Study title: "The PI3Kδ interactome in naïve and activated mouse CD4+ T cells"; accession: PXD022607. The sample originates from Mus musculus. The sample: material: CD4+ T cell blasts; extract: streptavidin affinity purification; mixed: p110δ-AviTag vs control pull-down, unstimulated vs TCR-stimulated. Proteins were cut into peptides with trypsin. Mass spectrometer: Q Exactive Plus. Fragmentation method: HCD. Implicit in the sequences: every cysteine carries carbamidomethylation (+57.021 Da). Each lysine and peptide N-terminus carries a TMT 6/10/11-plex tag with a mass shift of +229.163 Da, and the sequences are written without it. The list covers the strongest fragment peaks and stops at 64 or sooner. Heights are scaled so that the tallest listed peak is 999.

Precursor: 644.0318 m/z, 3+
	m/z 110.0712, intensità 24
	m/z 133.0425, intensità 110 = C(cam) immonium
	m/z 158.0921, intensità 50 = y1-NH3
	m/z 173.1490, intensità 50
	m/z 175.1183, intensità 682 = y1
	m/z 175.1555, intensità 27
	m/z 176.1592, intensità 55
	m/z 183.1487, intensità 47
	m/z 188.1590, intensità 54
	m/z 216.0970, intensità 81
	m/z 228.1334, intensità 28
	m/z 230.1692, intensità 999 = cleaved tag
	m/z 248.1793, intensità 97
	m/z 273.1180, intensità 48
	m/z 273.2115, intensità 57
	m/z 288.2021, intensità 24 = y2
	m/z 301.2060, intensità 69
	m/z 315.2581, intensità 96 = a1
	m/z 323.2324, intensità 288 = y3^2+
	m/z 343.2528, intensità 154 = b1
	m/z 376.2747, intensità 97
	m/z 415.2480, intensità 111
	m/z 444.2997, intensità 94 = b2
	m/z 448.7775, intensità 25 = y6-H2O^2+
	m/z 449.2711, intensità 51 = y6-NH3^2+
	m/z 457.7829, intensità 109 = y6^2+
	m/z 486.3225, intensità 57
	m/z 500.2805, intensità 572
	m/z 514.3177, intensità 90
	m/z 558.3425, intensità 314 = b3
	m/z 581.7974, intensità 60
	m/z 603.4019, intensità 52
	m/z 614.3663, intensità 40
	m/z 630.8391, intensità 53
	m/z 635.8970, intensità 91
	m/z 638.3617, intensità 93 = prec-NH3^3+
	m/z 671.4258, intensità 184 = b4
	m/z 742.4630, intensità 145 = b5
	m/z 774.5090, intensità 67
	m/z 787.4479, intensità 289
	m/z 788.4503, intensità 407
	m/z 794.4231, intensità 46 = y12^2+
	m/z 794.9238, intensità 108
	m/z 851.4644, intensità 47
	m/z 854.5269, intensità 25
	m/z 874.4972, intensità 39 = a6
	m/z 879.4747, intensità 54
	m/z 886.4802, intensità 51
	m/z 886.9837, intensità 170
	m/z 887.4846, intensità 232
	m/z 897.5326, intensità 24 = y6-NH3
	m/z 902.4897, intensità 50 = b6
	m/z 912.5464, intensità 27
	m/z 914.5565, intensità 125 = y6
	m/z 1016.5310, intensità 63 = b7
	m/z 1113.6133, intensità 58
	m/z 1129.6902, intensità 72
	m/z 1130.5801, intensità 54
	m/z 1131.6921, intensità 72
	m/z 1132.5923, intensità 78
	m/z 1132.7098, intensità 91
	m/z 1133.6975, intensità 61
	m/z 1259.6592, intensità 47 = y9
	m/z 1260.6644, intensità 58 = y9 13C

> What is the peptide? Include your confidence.
LTNIACNPGDKLR
Probability correct: 99%

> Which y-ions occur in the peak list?
y1, y2, y3, y6, y9 and y12.

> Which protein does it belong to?
Pyrin and HIN domain-containing protein 1-like (Ifi214, Q504N7), residues 378 to 390 (shared; other genes: 1).

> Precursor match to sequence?
Calculated m/z: 644.0363; error: -7.0 ppm.

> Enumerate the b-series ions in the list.
b1, b2, b3, b4, b5, b6 and b7.